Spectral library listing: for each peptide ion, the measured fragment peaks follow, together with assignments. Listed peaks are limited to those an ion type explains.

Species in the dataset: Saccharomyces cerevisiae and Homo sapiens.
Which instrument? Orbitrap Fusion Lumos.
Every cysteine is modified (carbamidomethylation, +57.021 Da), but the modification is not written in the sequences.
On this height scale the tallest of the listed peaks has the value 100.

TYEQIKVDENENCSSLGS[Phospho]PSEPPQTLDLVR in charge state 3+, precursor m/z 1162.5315
	[1038.5968, 100] y9
	[519.8019, 63] y9++
	[1478.7710, 21] y14-H3PO4 iso1
	[941.5438, 20] y8
	[1477.7681, 19] y14-H3PO4
	[1351.7229, 18] y12
	[387.2724, 15] y3
	[716.4319, 13] y6
	[502.2994, 12] y4
	[237.1238, 12] a2
	[471.2757, 12] y8++
	[175.1192, 10] y1
	[522.2206, 9] b4
	[862.4680, 8] b7
	[1167.6395, 8] y10
	[635.3057, 7] b5
	[1254.6711, 7] y11
	[615.3845, 6] y5
	[265.1189, 6] b2
	[844.4844, 5] y7
	[652.3322, 5] internal PPQTLD
	[1464.6689, 5] b12 iso1
	[1350.6262, 4] b11 iso1
	[1463.6694, 4] b12
	[258.1089, 4] internal EQ
	[394.1628, 4] b3
	[977.4952, 4] b8
	[1021.5755, 4] y9-NH3
	[1349.6248, 4] b11
	[226.1191, 4] internal PQ
	[1591.8585, 4] y15-H3PO4 iso1
	[1106.5396, 4] b9
	[739.8890, 4] y14-H3PO4++ iso1
	[1575.7433, 3] y14
	[812.8552, 3] b13++ iso1
	[1020.5862, 3] y9-H2O
	[617.2953, 3] b5-H2O
	[676.3666, 3] y12++
	[323.1722, 3] internal PPQ
	[711.3784, 3] y13-H3PO4++ iso1
	[296.1248, 3] internal PSE-H2O
	[274.1879, 3] y2
	[1420.7397, 3] y13-H3PO4
	[1590.8480, 3] y15-H3PO4
	[739.3873, 3] y14-H3PO4++
	[1677.8816, 3] y16-H3PO4
	[1780.7500, 3] b15-NH3
	[710.8788, 3] y13-H3PO4++
	[1220.5798, 3] b10
	[314.1353, 2] internal PSE
	[462.7642, 2] y8-NH3++
	[812.3520, 2] b13++
	[240.0983, 2] internal EQ-H2O
Chance of being right: 99%

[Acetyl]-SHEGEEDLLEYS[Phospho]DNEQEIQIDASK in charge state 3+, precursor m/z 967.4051
	[939.3661, 100] b8
	[1181.4918, 81] b10
	[826.2819, 74] b7
	[1052.4498, 71] b9
	[420.2075, 51] y4
	[661.3494, 49] y6
	[533.2917, 35] y5
	[774.4326, 35] y7
	[903.4752, 33] y8
	[1031.5341, 23] y9
	[305.1808, 19] y3
	[234.1439, 18] y2
	[711.2552, 16] b6
	[911.3724, 16] a8
	[582.2145, 13] b5
	[644.3245, 13] y6-NH3
	[396.1504, 12] b3
	[1344.5543, 11] b11
	[1621.7288, 11] y14-H3PO4
	[811.3682, 11] y14-H3PO4++
	[1160.5735, 10] y10
	[1014.5107, 10] y9-NH3
	[999.3657, 10] b16++
	[267.1076, 10] b2
	[643.3383, 8] y6-H2O
	[1015.3957, 8] b17-H3PO4++ iso1
	[1024.4550, 8] a9
	[1274.6174, 8] y11
	[886.3472, 8] b15-H3PO4++
	[921.3557, 7] b8-H2O
	[453.1710, 7] b4
	[1034.4371, 6] b9-H2O
	[1163.4806, 6] b10-H2O
	[1528.6033, 6] b13-H3PO4
	[1014.8974, 6] b17-H3PO4++
	[1751.7667, 6] y15-H3PO4 iso1
	[258.1076, 6] internal EQ
	[507.2650, 6] y9-H2O++
	[1750.7747, 5] y15-H3PO4
	[1458.6604, 5] y13-H3PO4
	[821.8239, 5] b14-H3PO4++
Chance of being right: 99%